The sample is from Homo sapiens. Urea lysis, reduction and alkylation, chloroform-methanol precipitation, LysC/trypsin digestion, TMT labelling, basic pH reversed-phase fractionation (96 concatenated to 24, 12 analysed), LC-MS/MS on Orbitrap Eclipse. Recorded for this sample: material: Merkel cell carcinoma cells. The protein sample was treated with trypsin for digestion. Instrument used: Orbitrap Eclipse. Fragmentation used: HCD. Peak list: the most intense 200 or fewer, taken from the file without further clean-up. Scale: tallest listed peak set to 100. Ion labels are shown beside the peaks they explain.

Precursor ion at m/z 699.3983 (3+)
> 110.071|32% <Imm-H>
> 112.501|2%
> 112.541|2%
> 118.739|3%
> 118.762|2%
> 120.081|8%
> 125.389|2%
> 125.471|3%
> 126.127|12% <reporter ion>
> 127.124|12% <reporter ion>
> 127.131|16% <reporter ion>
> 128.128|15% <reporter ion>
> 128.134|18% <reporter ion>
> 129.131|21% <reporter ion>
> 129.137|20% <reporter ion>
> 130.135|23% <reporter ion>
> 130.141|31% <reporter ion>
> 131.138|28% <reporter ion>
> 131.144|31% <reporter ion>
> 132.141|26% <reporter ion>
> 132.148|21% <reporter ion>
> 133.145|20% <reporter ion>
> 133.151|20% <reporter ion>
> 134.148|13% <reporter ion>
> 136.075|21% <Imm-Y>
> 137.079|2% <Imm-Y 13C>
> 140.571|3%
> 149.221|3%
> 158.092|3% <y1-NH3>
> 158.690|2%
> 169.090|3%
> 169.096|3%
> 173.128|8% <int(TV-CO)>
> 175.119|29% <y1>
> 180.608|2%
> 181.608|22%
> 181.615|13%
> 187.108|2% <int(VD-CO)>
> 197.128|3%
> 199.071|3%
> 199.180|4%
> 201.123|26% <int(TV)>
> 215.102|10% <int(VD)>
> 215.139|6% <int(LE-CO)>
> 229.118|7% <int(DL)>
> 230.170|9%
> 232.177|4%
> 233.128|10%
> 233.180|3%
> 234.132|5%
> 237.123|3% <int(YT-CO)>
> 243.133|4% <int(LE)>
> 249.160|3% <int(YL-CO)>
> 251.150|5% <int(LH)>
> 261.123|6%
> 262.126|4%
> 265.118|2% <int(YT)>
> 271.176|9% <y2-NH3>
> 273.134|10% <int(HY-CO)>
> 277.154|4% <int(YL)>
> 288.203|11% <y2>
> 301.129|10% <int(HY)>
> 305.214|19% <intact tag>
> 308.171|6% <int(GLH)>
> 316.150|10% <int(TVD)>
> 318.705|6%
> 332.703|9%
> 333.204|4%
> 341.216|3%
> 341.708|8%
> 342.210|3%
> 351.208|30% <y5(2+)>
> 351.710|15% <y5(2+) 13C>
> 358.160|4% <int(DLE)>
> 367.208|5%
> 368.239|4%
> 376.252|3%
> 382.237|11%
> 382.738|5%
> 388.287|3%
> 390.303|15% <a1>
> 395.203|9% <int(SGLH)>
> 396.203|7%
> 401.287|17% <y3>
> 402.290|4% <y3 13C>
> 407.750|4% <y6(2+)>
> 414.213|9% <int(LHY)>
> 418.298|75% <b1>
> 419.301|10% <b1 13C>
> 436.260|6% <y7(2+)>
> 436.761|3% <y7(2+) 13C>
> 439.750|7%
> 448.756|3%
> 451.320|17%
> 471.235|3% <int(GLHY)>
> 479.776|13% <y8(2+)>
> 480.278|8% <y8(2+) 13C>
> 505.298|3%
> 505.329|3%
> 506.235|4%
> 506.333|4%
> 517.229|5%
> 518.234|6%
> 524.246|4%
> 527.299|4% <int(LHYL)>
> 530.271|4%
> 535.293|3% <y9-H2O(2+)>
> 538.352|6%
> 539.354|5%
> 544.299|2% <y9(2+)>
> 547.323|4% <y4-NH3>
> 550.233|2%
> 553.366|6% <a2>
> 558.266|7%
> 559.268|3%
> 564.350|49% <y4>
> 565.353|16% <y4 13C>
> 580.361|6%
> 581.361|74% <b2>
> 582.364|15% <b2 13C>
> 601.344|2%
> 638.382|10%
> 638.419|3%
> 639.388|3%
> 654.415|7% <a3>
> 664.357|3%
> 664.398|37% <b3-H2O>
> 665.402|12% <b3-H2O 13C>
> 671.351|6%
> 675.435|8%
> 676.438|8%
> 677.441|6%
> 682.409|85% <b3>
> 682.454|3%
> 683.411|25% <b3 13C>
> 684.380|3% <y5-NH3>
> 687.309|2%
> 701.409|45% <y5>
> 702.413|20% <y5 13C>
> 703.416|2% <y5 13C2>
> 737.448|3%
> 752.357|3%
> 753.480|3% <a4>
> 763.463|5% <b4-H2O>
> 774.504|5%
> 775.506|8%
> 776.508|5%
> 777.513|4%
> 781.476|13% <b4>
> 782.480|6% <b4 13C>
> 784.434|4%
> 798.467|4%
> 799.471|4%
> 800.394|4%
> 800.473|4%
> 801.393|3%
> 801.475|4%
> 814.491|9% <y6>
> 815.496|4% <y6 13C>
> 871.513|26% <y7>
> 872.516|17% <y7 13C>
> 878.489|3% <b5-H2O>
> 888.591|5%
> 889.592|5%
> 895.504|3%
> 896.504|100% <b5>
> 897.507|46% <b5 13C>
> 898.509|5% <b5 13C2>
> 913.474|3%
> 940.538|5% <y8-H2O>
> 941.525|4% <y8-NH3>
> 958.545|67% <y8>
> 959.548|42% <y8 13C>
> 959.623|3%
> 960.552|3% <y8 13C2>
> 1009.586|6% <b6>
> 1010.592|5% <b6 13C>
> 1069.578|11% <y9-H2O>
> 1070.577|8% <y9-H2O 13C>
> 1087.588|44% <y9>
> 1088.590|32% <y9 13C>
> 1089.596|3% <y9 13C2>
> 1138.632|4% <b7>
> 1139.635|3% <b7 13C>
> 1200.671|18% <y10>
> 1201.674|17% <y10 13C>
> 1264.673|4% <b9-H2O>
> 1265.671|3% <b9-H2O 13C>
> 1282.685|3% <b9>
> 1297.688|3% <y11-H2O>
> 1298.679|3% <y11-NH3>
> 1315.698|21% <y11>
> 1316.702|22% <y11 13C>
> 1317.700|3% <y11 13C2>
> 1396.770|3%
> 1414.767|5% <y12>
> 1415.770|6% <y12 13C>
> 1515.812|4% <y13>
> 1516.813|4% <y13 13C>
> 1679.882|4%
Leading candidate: [TMTpro]-LYTVDLESGLHYLLR
Estimated confidence: 99%
Next best: nothing close
Mods: a TMTpro tag on the N-terminus; Formula: C91[13C]7H155N21[15N]2O27; Source protein: Sulfhydryl oxidase 2 (QSOX2, Q6ZRP7); Organism: Homo sapiens; Measured neutral mass: 2095.173 Da; Order not fixed by the main ion series: none